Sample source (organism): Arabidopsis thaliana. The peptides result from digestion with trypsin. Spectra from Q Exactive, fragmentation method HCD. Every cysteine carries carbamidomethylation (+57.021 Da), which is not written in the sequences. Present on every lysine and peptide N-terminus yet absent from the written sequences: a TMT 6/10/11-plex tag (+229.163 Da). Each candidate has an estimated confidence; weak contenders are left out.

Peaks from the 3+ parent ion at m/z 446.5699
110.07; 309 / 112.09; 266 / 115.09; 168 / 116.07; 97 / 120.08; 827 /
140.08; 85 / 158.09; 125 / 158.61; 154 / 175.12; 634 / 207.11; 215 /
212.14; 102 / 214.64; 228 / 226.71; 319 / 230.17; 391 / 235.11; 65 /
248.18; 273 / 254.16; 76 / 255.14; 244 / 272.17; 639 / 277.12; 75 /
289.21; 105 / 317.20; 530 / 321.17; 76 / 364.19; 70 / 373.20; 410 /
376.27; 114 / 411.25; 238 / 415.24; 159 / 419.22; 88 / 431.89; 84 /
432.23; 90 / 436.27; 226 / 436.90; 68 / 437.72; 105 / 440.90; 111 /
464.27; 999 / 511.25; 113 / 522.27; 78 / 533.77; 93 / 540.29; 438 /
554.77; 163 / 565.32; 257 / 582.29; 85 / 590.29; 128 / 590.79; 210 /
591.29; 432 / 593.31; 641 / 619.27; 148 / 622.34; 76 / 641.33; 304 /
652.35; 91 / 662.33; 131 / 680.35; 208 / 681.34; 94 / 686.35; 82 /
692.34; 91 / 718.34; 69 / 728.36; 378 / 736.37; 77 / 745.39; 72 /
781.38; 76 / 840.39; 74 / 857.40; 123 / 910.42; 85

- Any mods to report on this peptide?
  No reportable modification.

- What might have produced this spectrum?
  SFESTERPR, confident, 99%

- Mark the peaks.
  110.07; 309 unassigned / 112.09; 266 imm R-NH3 / 115.09; 168 unassigned / 116.07; 97 unassigned / 120.08; 827 imm F /
140.08; 85 unassigned / 158.09; 125 y1-NH3 / 158.61; 154 unassigned / 175.12; 634 y1 / 207.11; 215 unassigned /
212.14; 102 unassigned / 214.64; 228 y3²⁺ / 226.71; 319 unassigned / 230.17; 391 tag ion / 235.11; 65 unassigned /
248.18; 273 unassigned / 254.16; 76 y2-H2O / 255.14; 244 y2-NH3 / 272.17; 639 y2 / 277.12; 75 int(FE) /
289.21; 105 a1 / 317.20; 530 b1 / 321.17; 76 y5-NH3²⁺ / 364.19; 70 y6-H2O²⁺ / 373.20; 410 y6²⁺ /
376.27; 114 unassigned / 411.25; 238 y3-NH3 / 415.24; 159 unassigned / 419.22; 88 unassigned / 431.89; 84 unassigned /
432.23; 90 unassigned / 436.27; 226 a2 / 436.90; 68 unassigned / 437.72; 105 y7²⁺ / 440.90; 111 unassigned /
464.27; 999 b2 / 511.25; 113 y8²⁺ / 522.27; 78 unassigned / 533.77; 93 b7²⁺ / 540.29; 438 y4-NH3 /
554.77; 163 unassigned / 565.32; 257 a3 / 582.29; 85 b8²⁺ / 590.29; 128 unassigned / 590.79; 210 unassigned /
591.29; 432 unassigned / 593.31; 641 b3 / 619.27; 148 unassigned / 622.34; 76 unassigned / 641.33; 304 y5-NH3 /
652.35; 91 a4 / 662.33; 131 b4-H2O / 680.35; 208 b4 / 681.34; 94 b4 isotope / 686.35; 82 unassigned /
692.34; 91 unassigned / 718.34; 69 unassigned / 728.36; 378 y6-NH3 / 736.37; 77 unassigned / 745.39; 72 y6 /
781.38; 76 b5 / 840.39; 74 unassigned / 857.40; 123 y7-NH3 / 910.42; 85 b6

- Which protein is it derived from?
  Eukaryotic translation initiation factor 4B1 (EIF4B1, Q9LIN5), residues 486 to 494; number of other genes with the same peptide: 2.

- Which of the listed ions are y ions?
  y1, y2, y3, y6, y7 and y8.

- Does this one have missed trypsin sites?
  No missed cleavages.

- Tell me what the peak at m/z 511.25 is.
  m/z 511.25 represents y8²⁺, namely the last 8 residues (FESTERPR), charge 2+.